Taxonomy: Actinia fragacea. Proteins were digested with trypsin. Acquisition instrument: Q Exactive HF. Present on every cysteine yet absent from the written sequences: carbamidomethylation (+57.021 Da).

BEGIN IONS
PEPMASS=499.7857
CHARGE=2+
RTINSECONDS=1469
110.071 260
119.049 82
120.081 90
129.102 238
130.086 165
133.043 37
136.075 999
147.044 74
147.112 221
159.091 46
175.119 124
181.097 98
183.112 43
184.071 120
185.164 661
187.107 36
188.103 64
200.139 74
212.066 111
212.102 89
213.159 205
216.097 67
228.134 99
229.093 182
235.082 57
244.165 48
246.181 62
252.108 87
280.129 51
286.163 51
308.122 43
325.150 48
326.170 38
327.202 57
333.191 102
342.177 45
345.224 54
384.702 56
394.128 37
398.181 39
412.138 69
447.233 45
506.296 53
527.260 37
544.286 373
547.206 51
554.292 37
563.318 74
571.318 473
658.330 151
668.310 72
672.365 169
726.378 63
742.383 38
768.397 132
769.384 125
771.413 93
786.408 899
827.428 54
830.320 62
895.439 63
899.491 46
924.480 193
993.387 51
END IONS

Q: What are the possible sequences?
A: VINTPEVAR
Posterior probability: 99%

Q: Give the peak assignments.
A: y1 175.119, y3 345.224, y5 571.318, y5²⁺ 286.163, y6 672.365, y7 786.408, y8 899.491, b2 213.159, b3 327.202, y5-NH3 554.292, y7-H2O 768.397, y7-NH3 769.384, y7-H2O²⁺ 384.702, a2 185.164, internal PEV 326.170

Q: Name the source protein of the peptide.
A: EH domain-containing protein 3-like (LOC116288121, A0A6P8H2U9, Actinia tenebrosa), residues 243 to 251.

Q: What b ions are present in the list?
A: b2 and b3.